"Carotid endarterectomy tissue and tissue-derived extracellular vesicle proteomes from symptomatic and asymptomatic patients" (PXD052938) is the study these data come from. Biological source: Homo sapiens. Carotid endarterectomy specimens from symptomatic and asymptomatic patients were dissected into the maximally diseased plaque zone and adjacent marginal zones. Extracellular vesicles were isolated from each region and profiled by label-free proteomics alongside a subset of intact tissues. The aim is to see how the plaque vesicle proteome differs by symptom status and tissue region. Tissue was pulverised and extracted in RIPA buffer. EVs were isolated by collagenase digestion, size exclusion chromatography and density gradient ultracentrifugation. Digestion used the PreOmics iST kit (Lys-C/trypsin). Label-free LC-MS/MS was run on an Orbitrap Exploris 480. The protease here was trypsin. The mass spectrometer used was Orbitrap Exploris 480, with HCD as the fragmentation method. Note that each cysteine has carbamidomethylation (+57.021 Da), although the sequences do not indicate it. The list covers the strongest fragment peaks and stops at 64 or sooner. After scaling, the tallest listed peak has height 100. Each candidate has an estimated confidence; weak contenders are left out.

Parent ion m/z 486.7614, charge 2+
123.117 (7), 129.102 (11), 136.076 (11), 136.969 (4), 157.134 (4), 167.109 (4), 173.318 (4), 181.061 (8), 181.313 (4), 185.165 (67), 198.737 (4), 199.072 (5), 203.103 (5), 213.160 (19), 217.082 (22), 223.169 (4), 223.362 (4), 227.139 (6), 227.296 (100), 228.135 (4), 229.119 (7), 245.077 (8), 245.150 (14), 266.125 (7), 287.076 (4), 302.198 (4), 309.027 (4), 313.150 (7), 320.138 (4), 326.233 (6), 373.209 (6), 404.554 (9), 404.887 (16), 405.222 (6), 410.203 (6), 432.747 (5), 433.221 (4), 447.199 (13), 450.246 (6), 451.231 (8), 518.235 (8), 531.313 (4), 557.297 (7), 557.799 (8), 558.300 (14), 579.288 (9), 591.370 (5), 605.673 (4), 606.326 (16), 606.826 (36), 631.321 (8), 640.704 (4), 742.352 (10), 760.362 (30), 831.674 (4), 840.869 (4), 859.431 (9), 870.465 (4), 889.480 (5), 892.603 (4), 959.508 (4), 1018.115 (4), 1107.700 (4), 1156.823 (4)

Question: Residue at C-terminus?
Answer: The residue is tyrosine (Y).

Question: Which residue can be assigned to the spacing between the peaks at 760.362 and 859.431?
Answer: The separation is 99.069, consistent with valine (V) at residue mass 99.068.

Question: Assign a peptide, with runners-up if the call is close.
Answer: LVELAHQY
Reliability: firm, 99%

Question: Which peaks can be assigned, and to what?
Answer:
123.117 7 ?
129.102 11 ?
136.076 11 imm Y
136.969 4 ?
157.134 4 ?
167.109 4 ?
173.318 4 ?
181.061 8 ?
181.313 4 ?
185.165 67 a2+
198.737 4 ?
199.072 5 ?
203.103 5 ?
213.160 19 b2+
217.082 22 ?
223.169 4 ?
223.362 4 ?
227.139 6 ?
227.296 100 ?
228.135 4 ?
229.119 7 ?
245.077 8 ?
245.150 14 ?
266.125 7 ?
287.076 4 ?
302.198 4 ?
309.027 4 ?
313.150 7 ?
320.138 4 ?
326.233 6 ?
373.209 6 ?
404.554 9 ?
404.887 16 ?
405.222 6 ?
410.203 6 ?
432.747 5 ?
433.221 4 ?
447.199 13 y3+
450.246 6 LAHQ internal
451.231 8 ELAH internal
518.235 8 y4+
531.313 4 ?
557.297 7 ?
557.799 8 ?
558.300 14 ?
579.288 9 ?
591.370 5 ?
605.673 4 ?
606.326 16 ?
606.826 36 ?
631.321 8 y5+
640.704 4 ?
742.352 10 y6-H2O+
760.362 30 y6+
831.674 4 ?
840.869 4 ?
859.431 9 y7+
870.465 4 ?
889.480 5 ?
892.603 4 ?
959.508 4 ?
1018.115 4 ?
1107.700 4 ?
1156.823 4 ?

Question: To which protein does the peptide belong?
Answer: Apolipoprotein B-100 (APOB, P04114), residues 2361 to 2368.

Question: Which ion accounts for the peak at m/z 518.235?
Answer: The peak at m/z 518.235 is y4+: the last 4 residues (AHQY), charge 1+.

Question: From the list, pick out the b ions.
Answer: b2.

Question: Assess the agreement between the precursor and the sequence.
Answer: The calculated m/z comes out at 486.7611, for an error of +0.6 ppm.